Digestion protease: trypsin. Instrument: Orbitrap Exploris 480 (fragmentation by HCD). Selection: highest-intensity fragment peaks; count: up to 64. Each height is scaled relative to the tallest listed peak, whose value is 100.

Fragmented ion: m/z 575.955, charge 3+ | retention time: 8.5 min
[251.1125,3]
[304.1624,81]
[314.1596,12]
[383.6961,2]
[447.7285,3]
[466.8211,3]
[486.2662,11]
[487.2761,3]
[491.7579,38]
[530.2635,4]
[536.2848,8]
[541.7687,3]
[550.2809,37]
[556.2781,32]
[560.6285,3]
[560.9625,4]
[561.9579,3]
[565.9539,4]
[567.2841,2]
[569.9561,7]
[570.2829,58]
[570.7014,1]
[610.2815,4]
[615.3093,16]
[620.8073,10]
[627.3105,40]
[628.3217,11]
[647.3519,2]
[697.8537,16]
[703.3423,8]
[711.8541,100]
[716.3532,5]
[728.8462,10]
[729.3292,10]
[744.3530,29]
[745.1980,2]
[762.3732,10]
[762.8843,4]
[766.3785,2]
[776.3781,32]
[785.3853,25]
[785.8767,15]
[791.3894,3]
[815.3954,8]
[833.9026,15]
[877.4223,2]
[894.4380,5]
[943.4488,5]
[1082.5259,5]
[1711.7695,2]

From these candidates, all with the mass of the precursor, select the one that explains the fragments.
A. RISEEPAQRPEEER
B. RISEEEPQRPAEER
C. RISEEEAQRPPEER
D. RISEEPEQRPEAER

Pick C, RISEEEAQRPPEER. b and y ions with a match: 11 for A, 11 for B, 17 for C and 9 for D.

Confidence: very strong, 99%
Explained peaks: y2+ at 304.1624, y5++ at 314.1596, y6-NH3++ at 383.6961, y7-NH3++ at 447.7285, b4+ at 486.2662, y8++ at 491.7579, y4+ at 530.2635, b9-NH3++ at 541.7687, b9++ at 550.2809, y9++ at 556.2781, prec-H2O+++ at 569.9561, prec-NH3+++ at 570.2829, y5-NH3+ at 610.2815, b5+ at 615.3093, y10++ at 620.8073, y5+ at 627.3105, b12-NH3++ at 703.3423, b12++ at 711.8541, y12++ at 728.8462, b6+ at 744.3530, y6-NH3+ at 766.3785, b13++ at 776.3781, y13++ at 785.3853, b7+ at 815.3954, y7-NH3+ at 894.4380, b8+ at 943.4488, b9-NH3+ at 1082.5259